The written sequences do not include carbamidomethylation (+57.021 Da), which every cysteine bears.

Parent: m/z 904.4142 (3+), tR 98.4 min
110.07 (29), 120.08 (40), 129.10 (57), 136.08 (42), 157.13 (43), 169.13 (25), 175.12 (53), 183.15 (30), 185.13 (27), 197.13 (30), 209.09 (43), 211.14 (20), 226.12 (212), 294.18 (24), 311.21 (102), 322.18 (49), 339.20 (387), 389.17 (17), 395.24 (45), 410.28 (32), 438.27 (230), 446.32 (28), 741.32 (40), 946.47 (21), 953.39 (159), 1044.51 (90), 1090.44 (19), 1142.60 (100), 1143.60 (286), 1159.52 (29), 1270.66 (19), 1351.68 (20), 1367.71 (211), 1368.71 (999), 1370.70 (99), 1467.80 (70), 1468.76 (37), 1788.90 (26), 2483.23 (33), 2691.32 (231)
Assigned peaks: 175.12 = y(1), 741.32 = y(5), 953.39 = y(7), 1090.44 = y(8), 185.13 = b(2), 157.13 = a(2), 110.07 = immonium H, 120.08 = immonium F, 136.08 = immonium Y
Top hit: AIMENYISALNSQWHPDCFVCR
Estimated confidence: 0.60
Also possible: none found
Observed mass: 2710.221 Da

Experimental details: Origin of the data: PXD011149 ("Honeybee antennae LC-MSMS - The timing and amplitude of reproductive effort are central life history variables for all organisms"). The origin of the sample is Apis mellifera. The peptides come from proteins digested with trypsin. Instrument | Q Exactive.